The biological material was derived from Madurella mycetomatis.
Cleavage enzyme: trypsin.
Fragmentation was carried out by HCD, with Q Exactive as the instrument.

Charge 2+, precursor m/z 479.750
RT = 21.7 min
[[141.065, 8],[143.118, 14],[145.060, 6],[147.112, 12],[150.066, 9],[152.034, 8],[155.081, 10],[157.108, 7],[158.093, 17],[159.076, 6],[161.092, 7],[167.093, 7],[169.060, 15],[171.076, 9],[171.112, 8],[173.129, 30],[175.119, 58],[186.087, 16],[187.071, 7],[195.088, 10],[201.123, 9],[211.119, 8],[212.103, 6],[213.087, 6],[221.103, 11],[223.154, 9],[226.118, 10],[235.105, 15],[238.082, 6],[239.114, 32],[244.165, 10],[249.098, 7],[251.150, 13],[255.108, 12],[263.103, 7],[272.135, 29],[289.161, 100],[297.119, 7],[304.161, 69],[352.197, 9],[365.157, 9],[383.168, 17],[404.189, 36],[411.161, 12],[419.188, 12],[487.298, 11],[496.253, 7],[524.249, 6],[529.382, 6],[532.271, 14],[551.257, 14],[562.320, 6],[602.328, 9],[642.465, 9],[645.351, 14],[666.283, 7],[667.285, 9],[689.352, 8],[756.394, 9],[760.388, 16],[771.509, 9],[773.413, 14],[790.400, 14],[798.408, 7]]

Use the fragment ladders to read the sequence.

With m/z 479.750 and charge 2+, the precursor has a neutral mass of 957.485 Da.

y ladder from the C-terminus, baseline water + proton = 19.018:
y1 175.119: +156.101 = R
y2 304.161: +129.042 = E
y3 419.188: +115.027 = D
y4 532.271: +113.083 = L/I
y5 645.351: +113.080 = L/I
y6 773.413: +128.062 = Q
Mass difference, last y ion to MH+: 185.08 = perhaps A + N, or G + Q (order unknown)

These singly charged ions give only part of the sequence: {185.08}QLLDER. L = Leu or Ile.

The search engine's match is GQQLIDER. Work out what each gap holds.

185.08 = GQ (calculated 185.080)
Peptide mass: 957.488 Da (calculated).

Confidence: near certain
Labelled peaks: y1-H2O (157.11); a2 (158.09); b2-NH3 (169.06); y1 (175.12); b2 (186.09); b3-NH3 (297.12); y2 (304.16); y3 (419.19); y4 (532.27); y5 (645.35); y6-NH3 (756.39); y6 (773.41)